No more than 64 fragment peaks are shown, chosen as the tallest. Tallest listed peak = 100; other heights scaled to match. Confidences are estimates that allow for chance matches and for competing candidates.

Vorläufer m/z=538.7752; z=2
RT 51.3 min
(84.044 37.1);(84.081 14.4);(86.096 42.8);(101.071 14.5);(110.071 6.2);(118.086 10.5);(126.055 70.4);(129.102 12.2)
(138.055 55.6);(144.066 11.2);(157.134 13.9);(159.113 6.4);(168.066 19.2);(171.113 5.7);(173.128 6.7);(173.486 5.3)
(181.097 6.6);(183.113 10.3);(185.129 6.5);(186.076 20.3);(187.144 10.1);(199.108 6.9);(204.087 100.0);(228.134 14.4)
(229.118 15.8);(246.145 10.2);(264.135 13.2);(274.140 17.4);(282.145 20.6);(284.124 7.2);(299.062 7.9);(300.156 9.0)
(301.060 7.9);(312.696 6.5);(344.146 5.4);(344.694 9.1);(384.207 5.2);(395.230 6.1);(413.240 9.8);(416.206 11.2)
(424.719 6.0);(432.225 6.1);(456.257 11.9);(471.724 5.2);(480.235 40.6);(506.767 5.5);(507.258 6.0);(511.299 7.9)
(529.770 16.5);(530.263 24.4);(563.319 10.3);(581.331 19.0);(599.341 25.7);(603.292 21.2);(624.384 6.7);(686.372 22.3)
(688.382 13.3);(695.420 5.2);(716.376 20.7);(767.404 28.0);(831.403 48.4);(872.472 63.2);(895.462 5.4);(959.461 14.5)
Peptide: ALRDM[+15.9949]LDQV
Certainty: very strong, 99%
Calculated mass: 1075.5332 Da
Precursor error: +2.5 ppm
Explained intensity: 39%
Bonds covered: 6 of 8
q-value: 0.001
Neutral mass: 1075.536 Da
Explained peaks: 84.044 (Q-NH3 immonium); 86.096 (L/I immonium); 101.071 (Q immonium); 118.086 (y1); 157.134 (a2); 185.129 (b2); 228.134 (y2-H2O); 229.118 (y2-NH3); 246.145 (y2); 344.146 (y3-NH3); 416.206 (b7++); 456.257 (b4); 471.724 (b8-NH3++); 480.235 (b8++); 529.770 (precursor-H2O++); 530.263 (precursor-NH3++); 603.292 (b5); 688.382 (a6); 716.376 (b6); 767.404 (b7-CH4SO); 831.403 (b7); 895.462 (b8-CH4SO); 959.461 (b8)

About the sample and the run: The sample was taken from Homo sapiens. Recorded for this sample: run type: fraction series; strain: SK-N-MC expressing HLA-A*02:01; material: cells; health: Ewing sarcoma; treatment: interferon gamma; dose: 100 IU/mL; time: 24 h; extract: HLA class I peptides (bb7.2 immunoprecipitation); fraction: 2. The workflow contained no protease digestion step. Instrument = Orbitrap Fusion; fragmentation = HCD.